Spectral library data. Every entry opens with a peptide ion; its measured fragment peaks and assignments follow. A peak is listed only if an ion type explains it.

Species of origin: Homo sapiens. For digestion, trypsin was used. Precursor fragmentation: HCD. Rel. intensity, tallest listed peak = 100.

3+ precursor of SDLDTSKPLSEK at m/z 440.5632
102.056	29	imm E
129.103	100	y1-H2O+
130.087	37	y1-NH3+
147.113	70	y1+
171.078	6	internal TS-H2O
175.072	60	a2+
183.114	10	internal LS-H2O
189.087	18	internal TS
201.124	55	internal LS
203.067	60	b2+
216.135	23	internal SK
217.081	10	internal DT
229.118	31	internal DL
258.145	38	y2-H2O+
276.156	51	y2+
287.165	8	y5++
344.144	6	internal DLD
363.188	11	y3+
445.254	30	y8++
493.760	11	y9-H2O++
502.767	89	y9++
550.304	9	y10-H2O++
559.308	68	y10++
573.325	76	y5+
607.818	11	y11-H2O++
616.820	31	y11++
701.417	10	y6+
788.450	21	y7+
889.495	20	y8+
1004.518	20	y9+
Confidence in the match: 99%